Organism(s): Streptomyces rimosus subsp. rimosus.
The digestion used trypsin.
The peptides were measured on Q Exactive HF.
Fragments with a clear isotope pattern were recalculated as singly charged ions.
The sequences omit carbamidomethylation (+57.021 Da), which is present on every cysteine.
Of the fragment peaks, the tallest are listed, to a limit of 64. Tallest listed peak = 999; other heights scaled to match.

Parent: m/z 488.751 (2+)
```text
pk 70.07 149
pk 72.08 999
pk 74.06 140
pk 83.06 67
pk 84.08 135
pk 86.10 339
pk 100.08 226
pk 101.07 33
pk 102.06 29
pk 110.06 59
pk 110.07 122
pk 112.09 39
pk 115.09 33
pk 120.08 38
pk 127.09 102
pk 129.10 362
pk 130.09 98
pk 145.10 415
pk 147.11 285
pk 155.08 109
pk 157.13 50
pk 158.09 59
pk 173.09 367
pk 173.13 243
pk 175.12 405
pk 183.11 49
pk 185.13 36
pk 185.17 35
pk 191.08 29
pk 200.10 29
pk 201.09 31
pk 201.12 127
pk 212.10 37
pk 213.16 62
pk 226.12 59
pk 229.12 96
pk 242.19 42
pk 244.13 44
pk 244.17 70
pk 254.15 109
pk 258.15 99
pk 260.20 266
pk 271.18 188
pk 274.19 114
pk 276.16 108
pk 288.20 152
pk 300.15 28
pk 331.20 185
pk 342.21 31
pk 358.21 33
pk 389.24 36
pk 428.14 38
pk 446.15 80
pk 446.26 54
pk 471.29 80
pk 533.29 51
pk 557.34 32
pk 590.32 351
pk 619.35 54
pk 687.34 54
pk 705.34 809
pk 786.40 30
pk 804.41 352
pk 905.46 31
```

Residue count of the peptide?
Residue count: 10.

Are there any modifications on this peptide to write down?
Yes, modified as follows: deamidation on N4.

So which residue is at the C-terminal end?
Lysine (K)

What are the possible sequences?
1) ATVN[Deamidated]GSGELK (prob. 99%)

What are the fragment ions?
72.08 (immonium V); 74.06 (immonium T); 84.08 (immonium K-NH3); 86.10 (immonium L/I); 102.06 (immonium E); 129.10 (y1-H2O); 130.09 (y1-NH3); 145.10 (a2); 147.11 (y1); 155.08 (b2-H2O); 173.09 (b2); 173.13 (internal-TV-CO); 183.11 (internal-TV-H2O); 201.12 (internal-TV); 242.19 (y2-H2O); 244.17 (a3); 254.15 (b3-H2O); 258.15 (y5-H2O²⁺); 260.20 (y2); 300.15 (internal-GEL); 389.24 (y3); 446.26 (y4); 533.29 (y5); 590.32 (y6); 687.34 (y7-H2O); 705.34 (y7); 786.40 (y8-H2O); 804.41 (y8); 905.46 (y9)

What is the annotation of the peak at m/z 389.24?
m/z 389.24, ion y3, the last 3 residues (ELK), charge 1+.